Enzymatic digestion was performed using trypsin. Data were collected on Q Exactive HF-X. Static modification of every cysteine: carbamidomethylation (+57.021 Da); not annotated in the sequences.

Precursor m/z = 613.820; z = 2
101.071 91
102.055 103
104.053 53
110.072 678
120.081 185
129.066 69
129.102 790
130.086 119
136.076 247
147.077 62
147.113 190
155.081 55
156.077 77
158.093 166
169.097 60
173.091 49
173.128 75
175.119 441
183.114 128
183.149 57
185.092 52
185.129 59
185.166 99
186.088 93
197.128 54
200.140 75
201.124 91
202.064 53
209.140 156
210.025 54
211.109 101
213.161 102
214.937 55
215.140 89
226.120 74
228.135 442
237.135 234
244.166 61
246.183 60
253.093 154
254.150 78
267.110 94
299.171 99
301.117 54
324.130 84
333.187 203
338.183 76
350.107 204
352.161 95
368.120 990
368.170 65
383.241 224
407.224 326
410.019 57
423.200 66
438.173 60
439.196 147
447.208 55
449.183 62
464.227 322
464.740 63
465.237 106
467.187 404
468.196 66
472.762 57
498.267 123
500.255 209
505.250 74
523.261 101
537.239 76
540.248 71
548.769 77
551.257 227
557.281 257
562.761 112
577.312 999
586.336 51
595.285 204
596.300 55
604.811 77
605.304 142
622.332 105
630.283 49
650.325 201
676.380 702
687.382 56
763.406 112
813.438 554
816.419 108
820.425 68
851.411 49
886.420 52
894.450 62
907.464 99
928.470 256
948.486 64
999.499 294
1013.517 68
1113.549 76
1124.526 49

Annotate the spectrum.
y5 577.312 | y6 676.380 | imm. H 110.072 | y7 813.438 | b2 228.135 | y1 175.119 | y7²⁺ 407.224 | y4 464.227 | y9 999.499 | y10²⁺ 557.281 | y8 928.470 | int(HV) 237.135 | b5 551.257 | y9²⁺ 500.255 | y3 333.187 | b6 650.325 | y1-NH3 158.093 | int(HV-CO) 209.140 | int(DH) 253.093 | precursor-NH3²⁺ 605.304 | b7 763.406 | a6 622.332 | int(VI) 213.161 | b2-NH3 211.109 | a5 523.261 | b3 299.171 | int(VI-CO) 185.166 | int(DHV) 352.161 | int(NA) 186.088 | int(ADH) 324.130 | y10-NH3²⁺ 548.769 | precursor-H2O²⁺ 604.811 | y10 1113.549 | a2 200.140 | int(ADHV) 423.200 | y8²⁺ 464.740 | b8 894.450 | int(NADH) 438.173 | y4-NH3 447.208 | int(NAD) 301.117 | imm. M 104.053

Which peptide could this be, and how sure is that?
1. LNADHVIMGTR (99%)

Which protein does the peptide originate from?
UspA domain-containing protein (DPMN_121496, A0A9D4GTN8, Dreissena polymorpha), residues 63 to 73.